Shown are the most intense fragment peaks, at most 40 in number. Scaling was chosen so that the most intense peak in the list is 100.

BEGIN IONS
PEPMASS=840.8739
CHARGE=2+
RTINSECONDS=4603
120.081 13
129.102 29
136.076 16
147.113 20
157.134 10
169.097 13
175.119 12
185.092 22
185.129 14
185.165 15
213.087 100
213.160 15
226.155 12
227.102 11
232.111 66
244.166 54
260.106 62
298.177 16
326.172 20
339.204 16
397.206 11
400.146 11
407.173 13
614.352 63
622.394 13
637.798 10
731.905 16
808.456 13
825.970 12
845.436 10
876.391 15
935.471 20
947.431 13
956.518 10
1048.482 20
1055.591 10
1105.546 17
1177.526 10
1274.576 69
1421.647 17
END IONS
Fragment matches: 175.119: y1, 876.391: y7, 947.431: y8, 1048.482: y9, 1177.526: y10, 1274.576: y11, 637.798: y11^2, 1421.647: y12, 260.106: b2, 407.173: b3, 232.111: a2, 120.081: imm(F)
Leading candidate: C[Carbamidomethyl]VFPETASNNEWAR
Chance of being right: 99%
Modifications: carbamidomethylation on C1
Chemical formula: C72H105N21O24S
Monoisotopic mass: 1679.7362 Da
Precursor mass error: -1.8 ppm
Matched intensity: 35%
From protein: PCI domain-containing protein (GEV33_012549, A0A8J6H9J6)
Organism: Tenebrio molitor
Measured neutral mass: 1679.733 Da
Residues whose order the peaks leave open: C1-V2, S8-A13

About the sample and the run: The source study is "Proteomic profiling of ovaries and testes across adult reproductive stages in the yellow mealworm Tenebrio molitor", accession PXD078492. Sample: Tenebrio molitor. Sample details: material: ovary; time: 1 days post-eclosion. Proteolysis was carried out with trypsin. Fragment spectra were generated by HCD and measured on Q Exactive HF.